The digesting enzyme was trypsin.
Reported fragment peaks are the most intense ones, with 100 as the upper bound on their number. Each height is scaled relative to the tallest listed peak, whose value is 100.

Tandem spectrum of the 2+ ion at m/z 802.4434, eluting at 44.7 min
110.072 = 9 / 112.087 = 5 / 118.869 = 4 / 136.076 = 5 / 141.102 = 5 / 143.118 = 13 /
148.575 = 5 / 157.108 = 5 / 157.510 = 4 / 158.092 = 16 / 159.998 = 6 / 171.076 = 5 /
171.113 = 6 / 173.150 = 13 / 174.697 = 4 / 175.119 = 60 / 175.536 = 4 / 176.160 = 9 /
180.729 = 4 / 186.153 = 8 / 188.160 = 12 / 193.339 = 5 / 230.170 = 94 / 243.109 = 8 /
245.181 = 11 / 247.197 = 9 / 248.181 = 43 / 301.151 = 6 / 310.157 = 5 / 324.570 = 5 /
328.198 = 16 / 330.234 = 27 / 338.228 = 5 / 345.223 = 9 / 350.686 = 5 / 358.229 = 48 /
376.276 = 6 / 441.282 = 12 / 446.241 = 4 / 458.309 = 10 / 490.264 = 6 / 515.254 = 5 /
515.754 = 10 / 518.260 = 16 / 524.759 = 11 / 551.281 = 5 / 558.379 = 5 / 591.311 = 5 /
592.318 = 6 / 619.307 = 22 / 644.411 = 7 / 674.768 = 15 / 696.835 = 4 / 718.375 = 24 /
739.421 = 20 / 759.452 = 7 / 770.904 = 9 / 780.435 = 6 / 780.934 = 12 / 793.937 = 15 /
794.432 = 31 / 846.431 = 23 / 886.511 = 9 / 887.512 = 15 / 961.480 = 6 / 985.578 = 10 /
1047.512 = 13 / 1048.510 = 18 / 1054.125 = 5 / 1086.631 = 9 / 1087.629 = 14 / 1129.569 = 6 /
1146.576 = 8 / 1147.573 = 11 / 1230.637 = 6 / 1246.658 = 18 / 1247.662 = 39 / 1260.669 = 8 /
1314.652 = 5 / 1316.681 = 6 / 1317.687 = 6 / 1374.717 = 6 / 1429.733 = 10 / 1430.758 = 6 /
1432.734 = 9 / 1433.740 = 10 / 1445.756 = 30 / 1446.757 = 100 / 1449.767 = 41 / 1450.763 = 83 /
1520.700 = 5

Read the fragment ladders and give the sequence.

The precursor is at m/z 802.4434, its charge is 2+, and its neutral mass is 1602.872 Da.

Starting from water plus a proton (19.018), the y series reads from the C-terminus:
y1 175.119: +156.101 = R
y3 345.223: +170.104 = maybe A + V, or G + L/I; order not shown
y4 458.309: +113.086 = L/I
y6 644.411: +186.102 = maybe S + V; order not shown
y8 886.511: +242.100 = maybe N + Q; order not shown
y9 985.578: +99.067 = V
y10 1086.631: +101.053 = T
y11 1246.658: +160.027 = C(+57.02)
From the end of the y ladder to the whole peptide (MH+): 357.22 = Q with the terminal +229.16

Series: b; read from: N-terminus; start: a proton (1.007):
b1 358.229: +357.222 = Q with the terminal +229.16
b2 518.260: +160.031 = C(+57.02)
b3 619.307: +101.047 = T
b4 718.375: +99.068 = V
b5 846.431: +128.056 = Q
b7 1047.512: +201.081 = maybe N + S; order not shown
b8 1146.576: +99.064 = V
b10 1316.681: +170.105 = maybe A + V, or G + L/I; order not shown
Going from the last b ion to the whole peptide (MH+ minus water): 269.19 = maybe L/I + R; order not shown

Joining the ladders at b 846.431 and y 644.411: 114.04 = N
Joining the ladders at b 1047.512 and y 644.411: 87.04 = S
Joining the ladders at b 1316.681 and y 345.223: 57.02 = G
Joining the ladders at b 1316.681 and y 175.119: 113.09 = L/I

So the match is (tmt)-QC(cam)TVQNSVLGIR, and its mass works out to 1602.871 Da. The mass differences alone cannot distinguish L from I.

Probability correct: 99%
Ions assigned: 112.087 [immonium R-NH3], 157.108 [y1-H2O], 158.092 [y1-NH3], 175.119 [y1], 230.170 [whole tag], 301.151 [internal-NSV], 328.198 [y3-NH3], 330.234 [a1], 345.223 [y3], 358.229 [b1], 441.282 [y4-NH3], 458.309 [y4], 490.264 [a2], 518.260 [b2], 591.311 [a3], 619.307 [b3], 644.411 [y6], 718.375 [b4], 793.937 [prec-NH3++], 846.431 [b5], 886.511 [y8], 985.578 [y9], 1047.512 [b7], 1086.631 [y10], 1146.576 [b8], 1147.573 [b8 M+1], 1246.658 [y11], 1316.681 [b10], 1317.687 [b10 M+1]